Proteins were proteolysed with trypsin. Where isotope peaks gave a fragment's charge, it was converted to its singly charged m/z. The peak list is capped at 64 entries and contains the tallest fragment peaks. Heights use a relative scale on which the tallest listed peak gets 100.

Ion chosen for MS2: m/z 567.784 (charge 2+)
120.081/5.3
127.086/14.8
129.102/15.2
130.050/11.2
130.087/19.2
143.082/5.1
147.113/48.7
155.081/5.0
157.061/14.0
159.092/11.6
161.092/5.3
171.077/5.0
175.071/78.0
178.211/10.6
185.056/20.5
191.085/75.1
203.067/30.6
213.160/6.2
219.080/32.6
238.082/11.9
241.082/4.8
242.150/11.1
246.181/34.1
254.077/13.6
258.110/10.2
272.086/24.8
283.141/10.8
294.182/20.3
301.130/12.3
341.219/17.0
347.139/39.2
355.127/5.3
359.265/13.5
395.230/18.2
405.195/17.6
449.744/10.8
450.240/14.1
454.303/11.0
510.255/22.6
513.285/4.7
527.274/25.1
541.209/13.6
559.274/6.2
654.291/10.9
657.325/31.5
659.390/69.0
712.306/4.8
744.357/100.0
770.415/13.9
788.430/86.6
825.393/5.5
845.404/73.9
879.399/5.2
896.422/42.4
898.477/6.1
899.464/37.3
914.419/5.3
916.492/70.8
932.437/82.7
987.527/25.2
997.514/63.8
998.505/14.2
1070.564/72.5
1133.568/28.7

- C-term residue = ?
  K, lysine.

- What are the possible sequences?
  M(ox)AQEGGWIVK
Estimated confidence: 99%
Competing matches: -

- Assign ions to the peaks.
  147.113	y(1)
246.181	y(2)
359.265	y(3)
659.390	y(6)
788.430	y(7)
916.492	y(8)
987.527	y(9)
219.080	b(2)
347.139	b(3)
129.102	y(1)-H2O
130.087	y(1)-NH3
770.415	y(7)-H2O
898.477	y(8)-H2O
899.464	y(8)-NH3
449.744	y(8)-H2O^2
450.240	y(8)-NH3^2
155.081	b(2)-CH4SO
283.141	b(3)-CH4SO
712.306	b(7)-CH4SO
825.393	b(8)-CH4SO
191.085	a(2)
559.274	prec-NH3^2
301.130	internal-GGW
159.092	W immonium

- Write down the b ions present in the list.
  b2 and b3.

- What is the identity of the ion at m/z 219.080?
  m/z 219.080 = b(2); the first 2 residues (MA), charge 1+.